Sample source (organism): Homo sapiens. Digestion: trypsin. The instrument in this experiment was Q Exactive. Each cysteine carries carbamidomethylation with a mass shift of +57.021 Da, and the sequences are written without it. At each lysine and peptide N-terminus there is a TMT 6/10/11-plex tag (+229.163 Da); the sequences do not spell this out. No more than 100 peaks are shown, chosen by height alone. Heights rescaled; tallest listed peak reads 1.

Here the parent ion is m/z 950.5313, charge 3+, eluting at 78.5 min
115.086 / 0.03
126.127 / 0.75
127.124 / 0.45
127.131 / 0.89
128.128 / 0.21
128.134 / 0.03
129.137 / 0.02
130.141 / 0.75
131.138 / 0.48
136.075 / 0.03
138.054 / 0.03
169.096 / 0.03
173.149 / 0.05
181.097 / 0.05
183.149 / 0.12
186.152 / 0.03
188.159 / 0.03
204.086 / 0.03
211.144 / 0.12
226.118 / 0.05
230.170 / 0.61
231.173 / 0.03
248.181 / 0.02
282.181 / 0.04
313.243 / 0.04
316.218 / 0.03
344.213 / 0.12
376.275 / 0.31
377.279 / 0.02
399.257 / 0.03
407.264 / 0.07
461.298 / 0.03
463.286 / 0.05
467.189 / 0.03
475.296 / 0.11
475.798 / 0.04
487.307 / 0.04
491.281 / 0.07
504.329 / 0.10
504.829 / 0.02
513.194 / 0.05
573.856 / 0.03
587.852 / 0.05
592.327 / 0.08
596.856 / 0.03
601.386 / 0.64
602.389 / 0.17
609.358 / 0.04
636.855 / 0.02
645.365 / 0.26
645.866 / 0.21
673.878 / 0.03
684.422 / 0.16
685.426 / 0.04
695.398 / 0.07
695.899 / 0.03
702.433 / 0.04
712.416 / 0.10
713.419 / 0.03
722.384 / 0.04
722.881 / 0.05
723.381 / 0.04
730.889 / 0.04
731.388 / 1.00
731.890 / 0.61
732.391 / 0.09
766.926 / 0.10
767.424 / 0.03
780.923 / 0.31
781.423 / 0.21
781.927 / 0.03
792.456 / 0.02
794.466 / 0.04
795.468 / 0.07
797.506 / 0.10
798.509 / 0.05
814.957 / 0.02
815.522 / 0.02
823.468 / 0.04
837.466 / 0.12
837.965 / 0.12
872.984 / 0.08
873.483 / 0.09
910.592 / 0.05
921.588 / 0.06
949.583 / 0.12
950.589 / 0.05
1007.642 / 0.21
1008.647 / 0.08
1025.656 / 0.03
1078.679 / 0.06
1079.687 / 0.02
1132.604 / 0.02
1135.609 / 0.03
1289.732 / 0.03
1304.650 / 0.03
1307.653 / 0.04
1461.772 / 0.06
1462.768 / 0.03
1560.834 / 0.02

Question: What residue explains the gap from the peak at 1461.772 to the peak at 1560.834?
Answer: The spacing of 99.062 matches valine (V), whose residue mass is 99.068.

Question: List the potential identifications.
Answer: NFTKPQDGDVIAPLIT[Phospho]PQK (0.99)

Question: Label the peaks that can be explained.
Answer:
126.127	reporter ion
127.124	reporter ion
127.131	reporter ion
128.128	reporter ion
128.134	reporter ion
129.137	reporter ion
130.141	reporter ion
131.138	reporter ion
169.096	internal AP
183.149	internal PL-CO
211.144	internal PL
226.118	internal PQ
230.170	intact tag
231.173	intact tag M+1
282.181	internal IAP
316.218	a1
344.213	b1
376.275	y1
377.279	y1 M+1
399.257	y5-H3PO4^2
463.286	a2
475.296	b4^2
475.798	b4^2 M+1
487.307	y2-NH3
491.281	b2
504.329	y2
513.194	internal PQDGD
587.852	b6^2
592.327	b3
601.386	y3
602.389	y3 M+1
636.855	b7-NH3^2
645.365	b7^2
645.866	b7^2 M+1
673.878	b8^2
684.422	y4-H3PO4
685.426	y4-H3PO4 M+1
722.384	b9-H2O^2
722.881	b9-NH3^2
723.381	b9-NH3^2 M+1
731.388	b9^2
731.890	b9^2 M+1
732.391	b9^2 M+2
780.923	b10^2
781.423	b10^2 M+1
781.927	b10^2 M+2
797.506	y5-H3PO4
798.509	y5-H3PO4 M+1
837.466	b11^2
837.965	b11^2 M+1
872.984	b12^2
873.483	b12^2 M+1
910.592	y6-H3PO4
1007.642	y7-H3PO4
1008.647	y7-H3PO4 M+1
1078.679	y8-H3PO4
1079.687	y8-H3PO4 M+1
1289.732	b7
1461.772	b9
1462.768	b9 M+1
1560.834	b10

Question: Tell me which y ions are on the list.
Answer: y1, y2 and y3.

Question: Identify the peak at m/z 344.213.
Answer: What appears at m/z 344.213 is b1, namely the first residue (N), charge 1+.

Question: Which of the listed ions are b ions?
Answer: b1, b2, b3, b4, b6, b7, b8, b9, b10, b11 and b12.

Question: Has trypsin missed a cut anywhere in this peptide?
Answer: No site was missed.